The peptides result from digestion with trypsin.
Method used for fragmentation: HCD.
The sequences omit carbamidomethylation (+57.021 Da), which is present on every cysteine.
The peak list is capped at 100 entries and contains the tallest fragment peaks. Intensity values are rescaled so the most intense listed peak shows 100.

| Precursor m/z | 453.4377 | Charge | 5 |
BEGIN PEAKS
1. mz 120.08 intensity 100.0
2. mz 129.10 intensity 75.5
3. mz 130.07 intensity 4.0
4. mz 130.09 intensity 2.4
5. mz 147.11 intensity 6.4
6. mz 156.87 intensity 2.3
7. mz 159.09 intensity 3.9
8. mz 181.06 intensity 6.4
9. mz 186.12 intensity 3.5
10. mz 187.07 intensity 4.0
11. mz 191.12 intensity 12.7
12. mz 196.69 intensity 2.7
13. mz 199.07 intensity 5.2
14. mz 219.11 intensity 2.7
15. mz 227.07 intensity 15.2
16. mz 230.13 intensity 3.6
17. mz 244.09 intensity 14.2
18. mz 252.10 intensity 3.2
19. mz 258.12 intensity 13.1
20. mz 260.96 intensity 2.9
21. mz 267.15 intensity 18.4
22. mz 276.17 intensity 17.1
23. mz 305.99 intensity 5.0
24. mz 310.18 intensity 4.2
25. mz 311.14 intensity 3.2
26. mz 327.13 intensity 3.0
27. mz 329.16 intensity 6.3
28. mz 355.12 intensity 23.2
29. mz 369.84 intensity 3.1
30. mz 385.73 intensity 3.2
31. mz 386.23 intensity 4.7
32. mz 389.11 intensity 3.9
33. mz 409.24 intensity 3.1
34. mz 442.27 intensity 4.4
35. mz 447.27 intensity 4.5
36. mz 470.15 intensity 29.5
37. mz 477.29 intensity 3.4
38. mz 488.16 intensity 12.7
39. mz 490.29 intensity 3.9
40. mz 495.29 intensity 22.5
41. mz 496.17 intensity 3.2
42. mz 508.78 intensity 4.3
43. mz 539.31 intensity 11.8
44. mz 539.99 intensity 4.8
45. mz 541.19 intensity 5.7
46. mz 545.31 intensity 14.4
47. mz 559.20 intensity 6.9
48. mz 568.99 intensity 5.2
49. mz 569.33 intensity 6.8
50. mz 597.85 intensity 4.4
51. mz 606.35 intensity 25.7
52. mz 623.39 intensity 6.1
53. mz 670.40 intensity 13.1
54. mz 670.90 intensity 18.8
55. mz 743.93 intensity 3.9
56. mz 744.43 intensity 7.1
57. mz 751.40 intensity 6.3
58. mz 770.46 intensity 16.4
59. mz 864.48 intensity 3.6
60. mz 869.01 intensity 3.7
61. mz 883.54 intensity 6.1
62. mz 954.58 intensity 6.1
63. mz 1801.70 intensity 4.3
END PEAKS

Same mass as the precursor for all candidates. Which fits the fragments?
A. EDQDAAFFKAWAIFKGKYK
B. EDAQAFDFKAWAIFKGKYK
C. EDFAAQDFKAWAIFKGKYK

A
Matched b and y ions: 17 for A, 13 for B and 13 for C.

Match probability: 0.99
Matched peaks: 120.08 -> imm. F; 129.10 -> y1-H2O; 470.15 -> b4-H2O; 606.35 -> y10++; 355.12 -> b3-H2O; 495.29 -> y4; 670.90 -> y11++ M+1; 276.17 -> FK internal; 770.46 -> y6; 227.07 -> b2-H2O; 545.31 -> y13+++; 244.09 -> DQ internal; 258.12 -> AW internal; 670.40 -> y11++; 191.12 -> AF-CO internal; 488.16 -> b4; 559.20 -> b5; 569.33 -> y14+++ M+1; 147.11 -> y1; 329.16 -> AWA internal; 623.39 -> y5; 954.58 -> y8; 883.54 -> y7; 541.19 -> b5-H2O; 568.99 -> y14+++; 447.27 -> y11+++; 442.27 -> y7++; 597.85 -> y10-NH3++; 310.18 -> y2; 187.07 -> DA internal; 743.93 -> y12++; 159.09 -> imm. W; 230.13 -> AW-CO internal; 186.12 -> KG internal; 477.29 -> y4-H2O; 385.73 -> y6++; 219.11 -> AF internal; 130.09 -> y1-NH3